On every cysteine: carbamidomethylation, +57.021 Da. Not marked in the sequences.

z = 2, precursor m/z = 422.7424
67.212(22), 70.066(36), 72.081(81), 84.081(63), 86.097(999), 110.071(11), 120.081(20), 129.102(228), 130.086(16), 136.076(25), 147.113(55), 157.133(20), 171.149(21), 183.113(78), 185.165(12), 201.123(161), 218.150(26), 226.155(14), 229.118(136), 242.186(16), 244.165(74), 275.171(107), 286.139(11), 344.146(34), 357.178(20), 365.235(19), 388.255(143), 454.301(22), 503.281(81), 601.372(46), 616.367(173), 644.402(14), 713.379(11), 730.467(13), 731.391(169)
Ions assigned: {"147.113": "y1 +K", "218.150": "y2 +A", "275.171": "y3 +G", "388.255": "y4 +I", "503.281": "y5 +D", "616.367": "y6 +L", "731.391": "y7 +D", "229.118": "b2 +LD", "129.102": "y1-H2O", "130.086": "y1-NH3", "713.379": "y7-H2O", "201.123": "a2", "286.139": "int. DIG", "344.146": "int. DLD", "357.178": "int. DIGA", "84.081": "imm K-NH3", "86.097": "imm L/I"}
Proposed sequence: LDLDIGAK
Conf.: 99%
Modified residues: none
Precursor mass error: +0.1 ppm
Explained intensity: 82%
Observed mass: 843.470 Da

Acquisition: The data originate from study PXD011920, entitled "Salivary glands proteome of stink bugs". Recorded for this sample: material: salivary glands (mature females); extract: soluble protein, trypsin digest. The digest was prepared with trypsin. Instrument for these spectra: Q Exactive Plus.